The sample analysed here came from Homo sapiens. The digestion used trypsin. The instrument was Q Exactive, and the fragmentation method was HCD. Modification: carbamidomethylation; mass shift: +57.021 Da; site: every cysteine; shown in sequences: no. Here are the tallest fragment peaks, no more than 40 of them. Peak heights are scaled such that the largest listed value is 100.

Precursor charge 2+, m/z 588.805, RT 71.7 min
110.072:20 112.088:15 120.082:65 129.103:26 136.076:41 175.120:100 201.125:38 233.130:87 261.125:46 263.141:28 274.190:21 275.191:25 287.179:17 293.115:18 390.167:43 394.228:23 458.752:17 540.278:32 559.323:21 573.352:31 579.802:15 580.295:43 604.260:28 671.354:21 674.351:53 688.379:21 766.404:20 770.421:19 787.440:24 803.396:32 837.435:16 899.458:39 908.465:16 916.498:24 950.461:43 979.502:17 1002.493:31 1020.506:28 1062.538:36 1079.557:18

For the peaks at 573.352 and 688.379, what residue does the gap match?
Between the peaks lies a gap of 115.027, matching aspartate (D), for which the residue mass is 115.027.

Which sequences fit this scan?
PYEVDELRR, 99%

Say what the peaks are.
immonium R-NH3 = 112.088, immonium Y = 136.076, y1 = 175.120, a2 = 233.130, b2 = 261.125, y4++ = 287.179, internal-YE = 293.115, b3 = 390.167, y6++ = 394.228, y7++ = 458.752, y8++ = 540.278, y4 = 573.352, precursor-H2O++ = 579.802, precursor-NH3++ = 580.295, b5 = 604.260, y5-NH3 = 671.354, y5 = 688.379, y6-NH3 = 770.421, y6 = 787.440, y7-NH3 = 899.458, y7 = 916.498, b8 = 1002.493, y8-NH3 = 1062.538, y8 = 1079.557